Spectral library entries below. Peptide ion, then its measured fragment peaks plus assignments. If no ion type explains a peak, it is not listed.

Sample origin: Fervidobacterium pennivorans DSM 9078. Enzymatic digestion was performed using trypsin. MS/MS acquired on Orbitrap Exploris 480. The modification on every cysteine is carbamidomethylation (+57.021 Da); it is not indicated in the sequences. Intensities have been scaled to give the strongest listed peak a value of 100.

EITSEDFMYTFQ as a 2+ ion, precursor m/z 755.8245
• mz:120.081 int:74 <immonium F>
• mz:129.066 int:4 <y1-H2O>
• mz:130.050 int:41 <y1-NH3>
• mz:136.076 int:32 <immonium Y>
• mz:147.076 int:100 <y1>
• mz:215.139 int:28 <a2>
• mz:221.128 int:11 <int(TF-CO)>
• mz:225.125 int:3 <b2-H2O>
• mz:235.108 int:4 <int(DF-CO)>
• mz:243.134 int:9 <b2>
• mz:247.107 int:5 <int(YT-H2O)>
• mz:249.124 int:7 <int(TF)>
• mz:263.102 int:5 <int(DF)>
• mz:265.120 int:5 <int(YT)>
• mz:277.117 int:9 <y2-NH3>
• mz:294.145 int:36 <y2>
• mz:326.171 int:10 <b3-H2O>
• mz:332.110 int:6 <int(SED)>
• mz:377.184 int:4 <y3-H2O>
• mz:395.194 int:8 <y3>
• mz:433.157 int:7 <int(TSED)>
• mz:657.276 int:6 <b6-H2O>
• mz:675.285 int:5 <b6>
• mz:804.349 int:4 <b7-H2O>
• mz:822.342 int:3 <b7>
Assignment confidence: high, 99%

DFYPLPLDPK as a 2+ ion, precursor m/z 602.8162
• mz:120.081 int:14 <immonium F>
• mz:129.102 int:13 <y1-H2O>
• mz:136.076 int:100 <immonium Y>
• mz:147.113 int:5 <y1>
• mz:183.149 int:11 <int(PL-CO)>
• mz:211.143 int:10 <int(PL)>
• mz:226.154 int:5 <y2-H2O>
• mz:235.107 int:64 <a2>
• mz:244.165 int:49 <y2>
• mz:261.124 int:5 <int(YP)>
• mz:263.102 int:27 <b2>
• mz:326.171 int:43 <int(PLD)>
• mz:359.191 int:5 <y3>
• mz:374.207 int:3 <int(YPL)>
• mz:390.236 int:4 <y7++>
• mz:426.166 int:2 <b3>
• mz:439.258 int:3 <int(LPLD)>
• mz:536.308 int:18 <int(PLPLD)>
• mz:569.328 int:36 <y5>
• mz:682.413 int:6 <y6>
• mz:779.465 int:36 <y7>
• mz:942.525 int:5 <y8>
Assignment confidence: high, 99%

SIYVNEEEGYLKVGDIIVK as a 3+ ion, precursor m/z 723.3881
• mz:129.102 int:20 <y1-H2O>
• mz:130.086 int:8 <y1-NH3>
• mz:136.076 int:71 <immonium Y>
• mz:147.113 int:18 <y1>
• mz:173.128 int:100 <a2>
• mz:201.123 int:30 <b2>
• mz:214.118 int:3 <int(VN)>
• mz:216.098 int:3 <int(NE-CO)>
• mz:227.176 int:2 <int(II)>
• mz:235.144 int:27 <int(YV-CO)>
• mz:244.092 int:8 <int(NE)>
• mz:246.181 int:16 <y2>
• mz:263.138 int:8 <int(YV)>
• mz:316.113 int:7 <int(EEG)>
• mz:359.264 int:3 <y3>
• mz:364.186 int:14 <b3>
• mz:373.135 int:4 <int(NEE)>
• mz:377.182 int:3 <int(YVN)>
• mz:472.349 int:6 <y4>
• mz:602.864 int:2 <y11++>
• mz:626.389 int:5 <y6-H2O>
• mz:644.398 int:8 <y6>
• mz:731.908 int:4 <y13++>
• mz:743.468 int:8 <y7>
• mz:796.432 int:4 <y14++>
• mz:844.943 int:5 <y15-NH3++>
• mz:853.453 int:22 <y15++>
• mz:871.564 int:8 <y8>
• mz:902.988 int:10 <y16++>
• mz:975.514 int:2 <y17-H2O++>
• mz:1147.716 int:3 <y10>
• mz:1204.729 int:10 <y11>
• mz:1333.777 int:6 <y12>
• mz:1462.804 int:4 <y13>
Assignment confidence: high, 99%